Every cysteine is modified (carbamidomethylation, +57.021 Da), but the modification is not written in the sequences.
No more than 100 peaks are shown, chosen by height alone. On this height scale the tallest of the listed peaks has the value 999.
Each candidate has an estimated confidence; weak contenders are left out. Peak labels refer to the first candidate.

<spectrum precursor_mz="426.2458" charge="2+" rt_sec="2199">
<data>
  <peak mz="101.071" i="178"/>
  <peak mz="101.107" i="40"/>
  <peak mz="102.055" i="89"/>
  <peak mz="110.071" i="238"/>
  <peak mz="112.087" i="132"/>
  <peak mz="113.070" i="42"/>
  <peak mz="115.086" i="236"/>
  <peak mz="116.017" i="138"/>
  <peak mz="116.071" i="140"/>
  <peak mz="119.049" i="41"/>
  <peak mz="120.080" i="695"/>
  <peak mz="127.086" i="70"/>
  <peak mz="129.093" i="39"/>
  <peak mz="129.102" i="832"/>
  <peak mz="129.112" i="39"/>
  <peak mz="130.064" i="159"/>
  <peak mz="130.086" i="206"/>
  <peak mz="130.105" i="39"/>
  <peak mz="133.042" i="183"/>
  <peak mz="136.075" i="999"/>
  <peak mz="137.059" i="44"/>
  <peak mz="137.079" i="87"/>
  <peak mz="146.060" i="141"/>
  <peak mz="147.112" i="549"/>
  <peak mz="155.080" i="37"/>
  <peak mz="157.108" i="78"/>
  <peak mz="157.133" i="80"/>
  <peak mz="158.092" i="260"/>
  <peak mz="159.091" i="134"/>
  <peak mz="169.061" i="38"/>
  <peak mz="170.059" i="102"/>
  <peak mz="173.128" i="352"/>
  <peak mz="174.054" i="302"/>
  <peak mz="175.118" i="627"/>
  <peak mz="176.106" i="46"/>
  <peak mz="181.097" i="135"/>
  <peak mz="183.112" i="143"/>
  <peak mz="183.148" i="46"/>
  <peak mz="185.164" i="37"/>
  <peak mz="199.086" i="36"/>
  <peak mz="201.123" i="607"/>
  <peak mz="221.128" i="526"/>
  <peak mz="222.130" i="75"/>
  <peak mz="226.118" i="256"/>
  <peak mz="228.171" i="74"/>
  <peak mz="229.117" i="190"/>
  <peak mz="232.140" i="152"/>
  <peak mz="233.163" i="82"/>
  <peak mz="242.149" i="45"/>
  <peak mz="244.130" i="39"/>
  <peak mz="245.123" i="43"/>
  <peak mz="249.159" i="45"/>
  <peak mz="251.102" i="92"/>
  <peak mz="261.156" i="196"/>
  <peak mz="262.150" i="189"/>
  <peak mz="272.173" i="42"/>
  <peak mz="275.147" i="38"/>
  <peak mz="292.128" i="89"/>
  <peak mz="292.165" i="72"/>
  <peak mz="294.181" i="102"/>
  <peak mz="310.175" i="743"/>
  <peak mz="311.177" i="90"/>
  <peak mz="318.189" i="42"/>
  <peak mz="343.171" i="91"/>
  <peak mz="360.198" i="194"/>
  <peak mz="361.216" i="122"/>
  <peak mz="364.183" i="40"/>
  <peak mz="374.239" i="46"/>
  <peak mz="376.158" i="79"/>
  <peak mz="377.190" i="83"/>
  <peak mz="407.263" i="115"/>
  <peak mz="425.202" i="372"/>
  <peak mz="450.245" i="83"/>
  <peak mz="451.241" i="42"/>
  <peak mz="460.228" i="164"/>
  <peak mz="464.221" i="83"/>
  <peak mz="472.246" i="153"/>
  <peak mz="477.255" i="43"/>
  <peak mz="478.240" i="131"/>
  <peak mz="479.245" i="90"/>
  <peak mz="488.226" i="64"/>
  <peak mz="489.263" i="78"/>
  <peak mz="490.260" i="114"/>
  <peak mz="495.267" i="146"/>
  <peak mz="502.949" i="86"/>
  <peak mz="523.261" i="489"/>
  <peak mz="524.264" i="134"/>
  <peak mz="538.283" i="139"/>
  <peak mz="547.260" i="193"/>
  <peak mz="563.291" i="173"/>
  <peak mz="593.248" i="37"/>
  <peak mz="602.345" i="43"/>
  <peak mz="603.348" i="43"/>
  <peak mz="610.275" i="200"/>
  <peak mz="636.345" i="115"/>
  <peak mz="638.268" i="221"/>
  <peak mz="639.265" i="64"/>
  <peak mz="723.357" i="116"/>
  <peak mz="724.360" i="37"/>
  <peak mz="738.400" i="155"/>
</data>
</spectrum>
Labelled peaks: 147.11 -> y1, 310.18 -> y2, 538.28 -> y4, 738.40 -> y6, 201.12 -> b2, 129.10 -> y1-H2O, 130.09 -> y1-NH3, 292.17 -> y2-H2O, 183.11 -> b2-H2O, 173.13 -> a2, 101.11 -> immonium K, 136.08 -> immonium Y, 137.08 -> immonium Y M+1, 311.18 -> y2 M+1
Matches:
* ISILN[Deamidated]YK (almost certain, 98%)
Theoretical neutral mass: 850.4800 Da
Precursor error: -3.5 ppm
Backbone bonds with an ion: 5 of 6
From protein: Cystatin-D (CST5, P28325)
Position in protein: 132-138
Organism: Homo sapiens
Observed mass: 850.477 Da
Residues the ladder does not order: L4-N5

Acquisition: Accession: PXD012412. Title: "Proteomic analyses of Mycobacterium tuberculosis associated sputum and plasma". Species listed for the study: Mycobacterium tuberculosis and Homo sapiens. The sample: extract: FASP tryptic digest. Peptides were produced with trypsin as the protease. Fragmentation was carried out by HCD, with Q Exactive as the instrument.